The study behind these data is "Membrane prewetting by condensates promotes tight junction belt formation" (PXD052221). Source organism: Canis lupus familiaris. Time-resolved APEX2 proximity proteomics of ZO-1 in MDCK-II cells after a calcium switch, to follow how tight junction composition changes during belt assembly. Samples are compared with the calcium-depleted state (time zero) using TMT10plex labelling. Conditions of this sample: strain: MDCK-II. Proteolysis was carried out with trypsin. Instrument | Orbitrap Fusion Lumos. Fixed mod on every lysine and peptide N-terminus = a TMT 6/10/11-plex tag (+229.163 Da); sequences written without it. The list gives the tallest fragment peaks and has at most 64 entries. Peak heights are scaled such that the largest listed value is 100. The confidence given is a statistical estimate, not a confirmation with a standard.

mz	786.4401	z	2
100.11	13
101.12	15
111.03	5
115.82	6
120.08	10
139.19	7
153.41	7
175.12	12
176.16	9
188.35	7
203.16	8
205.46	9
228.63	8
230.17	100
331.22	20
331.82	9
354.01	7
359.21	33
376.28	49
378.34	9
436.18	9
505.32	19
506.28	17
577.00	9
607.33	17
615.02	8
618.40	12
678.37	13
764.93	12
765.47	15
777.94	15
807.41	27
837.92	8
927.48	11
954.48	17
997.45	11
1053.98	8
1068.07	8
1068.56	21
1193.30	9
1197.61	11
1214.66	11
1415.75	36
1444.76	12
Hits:
1. EFTAEFLEK (99%)
PTMs: only the fixed ones | Formula: C68[13C]8H116N12[15N]2O21 | Calculated mass: 1570.8649 Da | Error: +0.5 ppm | Matched intensity: 52% | Bond coverage: 8 of 8 | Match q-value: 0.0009 | Measured neutral mass: 1570.866 Da
Fragment annotation: 120.08 (imm F), 230.17 (cleaved tag), 331.22 (a1), 359.21 (b1), 376.28 (y1), 505.32 (y2), 506.28 (b2), 607.33 (b3), 618.40 (y3), 678.37 (b4), 765.47 (y4), 807.41 (b5), 954.48 (b6)